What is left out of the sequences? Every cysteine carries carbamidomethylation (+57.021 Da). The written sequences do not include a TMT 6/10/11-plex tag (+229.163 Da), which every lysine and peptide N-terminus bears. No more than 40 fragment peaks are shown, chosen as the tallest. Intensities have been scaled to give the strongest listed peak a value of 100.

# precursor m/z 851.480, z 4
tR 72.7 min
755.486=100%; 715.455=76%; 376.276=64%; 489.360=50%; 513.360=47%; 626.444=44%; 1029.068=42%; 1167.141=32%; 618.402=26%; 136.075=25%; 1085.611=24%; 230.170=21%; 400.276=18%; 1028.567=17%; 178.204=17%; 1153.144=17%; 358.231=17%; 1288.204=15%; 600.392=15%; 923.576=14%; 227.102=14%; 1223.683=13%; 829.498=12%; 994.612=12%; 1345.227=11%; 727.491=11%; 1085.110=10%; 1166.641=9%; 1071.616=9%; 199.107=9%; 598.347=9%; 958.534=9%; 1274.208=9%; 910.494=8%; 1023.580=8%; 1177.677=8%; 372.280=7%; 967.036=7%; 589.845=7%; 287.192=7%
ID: GLLIEPAANSYLLAERDLYLENPEIK
Reliability: 99%
Chemical formula: C150[13C]8H254N34[15N]2O46
Theoretical neutral mass: 3401.8852 Da
Explained intensity: 83%
Cleavages seen: 16 of 25
Protein: Protein-glutamine gamma-glutamyltransferase 2 (Tgm2, P21981)
Measured neutral mass: 3401.891 Da
Stretches of unproven order: P6-A7, N9-D17
Identified fragments:
755.486=100% <b5>; 715.455=76% <y4>; 376.276=64% <y1>; 489.360=50% <y2>; 513.360=47% <b3>; 626.444=44% <b4>; 1029.068=42% <b17^2+ 13C>; 1167.141=32% <n/a>; 618.402=26% <y3>; 136.075=25% <imm Y>; 1085.611=24% <b18^2+ 13C>; 230.170=21% <tag ion>; 400.276=18% <b2>; 1028.567=17% <b17^2+>; 178.204=17% <n/a>; 1153.144=17% <n/a>; 358.231=17% <y4^2+>; 1288.204=15% <n/a>; 600.392=15% <y3-H2O>; 923.576=14% <b7>; 227.102=14% <int. EP>; 1223.683=13% <n/a>; 829.498=12% <y5>; 994.612=12% <b8>; 1345.227=11% <n/a>; 727.491=11% <a5>; 1085.110=10% <b18^2+>; 1166.641=9% <b19^2+>; 1071.616=9% <y7>; 199.107=9% <int. EP-CO>; 598.347=9% <n/a>; 958.534=9% <y6>; 1274.208=9% <n/a>; 910.494=8% <n/a>; 1023.580=8% <n/a>; 1177.677=8% <b10-H2O>; 372.280=7% <a2>; 967.036=7% <n/a>; 589.845=7% <n/a>; 287.192=7% <b1>

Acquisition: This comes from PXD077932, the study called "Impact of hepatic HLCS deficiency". Species: Mus musculus. The sample: run type: fraction series; material: liver; genotype: Hlcs floxed; time: 24 h fasted; tmt mix: eGFP-injected control and iCre-injected Hlcs liver knockout; fraction: 7. The protein sample was treated with trypsin for digestion. Setup: Orbitrap Fusion Lumos, HCD.